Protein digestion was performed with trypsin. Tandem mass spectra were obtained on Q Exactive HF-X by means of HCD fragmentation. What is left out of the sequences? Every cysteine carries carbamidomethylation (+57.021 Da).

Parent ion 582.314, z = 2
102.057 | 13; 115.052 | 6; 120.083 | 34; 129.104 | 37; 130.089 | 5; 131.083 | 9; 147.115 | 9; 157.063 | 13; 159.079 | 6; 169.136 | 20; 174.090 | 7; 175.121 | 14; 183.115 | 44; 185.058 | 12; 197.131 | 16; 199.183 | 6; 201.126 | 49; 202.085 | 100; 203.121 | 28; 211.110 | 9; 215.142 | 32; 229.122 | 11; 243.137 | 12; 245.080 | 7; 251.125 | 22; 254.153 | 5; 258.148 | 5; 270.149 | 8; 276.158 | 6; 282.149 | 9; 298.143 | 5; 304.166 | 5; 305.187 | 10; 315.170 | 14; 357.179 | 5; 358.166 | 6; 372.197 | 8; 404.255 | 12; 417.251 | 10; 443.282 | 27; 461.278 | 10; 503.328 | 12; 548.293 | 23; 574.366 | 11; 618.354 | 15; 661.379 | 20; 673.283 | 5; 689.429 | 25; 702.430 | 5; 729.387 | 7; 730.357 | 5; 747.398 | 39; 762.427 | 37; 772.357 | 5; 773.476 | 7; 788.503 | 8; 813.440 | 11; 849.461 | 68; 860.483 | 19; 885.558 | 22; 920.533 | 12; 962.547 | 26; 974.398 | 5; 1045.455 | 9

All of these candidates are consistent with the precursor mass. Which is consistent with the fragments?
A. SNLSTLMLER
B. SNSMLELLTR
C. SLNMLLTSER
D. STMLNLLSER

Final answer: A, SNLSTLMLER. The counts of b and y ions that match are 10 for A, 3 for B, 5 for C and 2 for D.

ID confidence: 0.99
Peaks accounted for: 202.085 (b2); 849.461 (y7); 762.427 (y6); 962.547 (y8); 548.293 (y4); 661.379 (y5); 175.121 (y1); 315.170 (b3); 102.057 (E immonium); 185.058 (b2-NH3); 417.251 (y3); 174.090 (a2); 298.143 (b3-NH3); 730.357 (b7-NH3); 304.166 (y2)
Looks chimeric with: EIFAQLGVTGK (2+), giving 147.115 (y1); 243.137 (b2); 305.187 (y3); 404.255 (y4); 461.278 (y5); 574.366 (y6); 920.533 (y9)